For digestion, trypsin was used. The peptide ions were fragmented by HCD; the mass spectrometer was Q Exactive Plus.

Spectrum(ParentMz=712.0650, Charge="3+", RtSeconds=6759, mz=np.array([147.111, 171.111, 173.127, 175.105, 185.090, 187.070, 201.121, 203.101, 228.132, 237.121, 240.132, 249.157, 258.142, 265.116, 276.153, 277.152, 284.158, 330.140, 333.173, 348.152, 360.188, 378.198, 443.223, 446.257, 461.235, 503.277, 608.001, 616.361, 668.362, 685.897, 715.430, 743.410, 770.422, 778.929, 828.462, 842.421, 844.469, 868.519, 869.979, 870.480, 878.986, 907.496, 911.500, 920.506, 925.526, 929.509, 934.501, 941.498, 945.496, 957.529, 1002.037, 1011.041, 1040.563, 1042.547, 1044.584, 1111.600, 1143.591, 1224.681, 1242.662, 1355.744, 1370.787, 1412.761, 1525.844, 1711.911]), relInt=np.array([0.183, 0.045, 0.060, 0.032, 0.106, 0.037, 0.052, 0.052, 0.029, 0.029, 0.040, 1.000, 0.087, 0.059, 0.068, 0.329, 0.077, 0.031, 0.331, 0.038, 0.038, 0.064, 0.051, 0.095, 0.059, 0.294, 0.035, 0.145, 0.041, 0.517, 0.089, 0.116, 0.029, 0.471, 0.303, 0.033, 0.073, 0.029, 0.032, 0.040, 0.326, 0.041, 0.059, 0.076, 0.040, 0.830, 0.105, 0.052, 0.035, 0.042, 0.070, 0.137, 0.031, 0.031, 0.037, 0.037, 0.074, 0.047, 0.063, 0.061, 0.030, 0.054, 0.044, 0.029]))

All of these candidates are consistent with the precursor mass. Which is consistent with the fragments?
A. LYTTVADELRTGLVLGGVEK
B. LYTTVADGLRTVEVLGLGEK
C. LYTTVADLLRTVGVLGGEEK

LYTTVADGLRTVEVLGLGEK, labeled B. b and y ions matched to peaks: 12 for A, 19 for B and 13 for C.

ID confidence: 0.99
Explained peaks: y1 = 147.11 | y2 = 276.15 | y3 = 333.17 | y4 = 446.26 | y5 = 503.28 | y6 = 616.36 | y7 = 715.43 | y8 = 844.47 | y10 = 1044.58 | y13 = 1370.79 | y13++ = 685.90 | y14++ = 743.41 | y15++ = 778.93 | y16++ = 828.46 | y17++ = 878.99 | y18++ = 929.51 | y19++ = 1011.04 | b2 = 277.15 | b3 = 378.20 | y2-H2O = 258.14 | y9-H2O = 925.53 | y15-NH3++ = 770.42 | y17-H2O++ = 869.98 | y17-NH3++ = 870.48 | y18-H2O++ = 920.51 | y19-H2O++ = 1002.04 | b3-H2O = 360.19 | b4-H2O = 461.24 | a2 = 249.16 | int. VA = 171.11 | int. TV-CO = 173.13 | int. TT-CO = 175.11 | int. TT-H2O = 185.09 | int. AD = 187.07 | int. TV = 201.12 | int. TT = 203.10 | int. GLG = 228.13 | int. YT-CO = 237.12 | int. YT = 265.12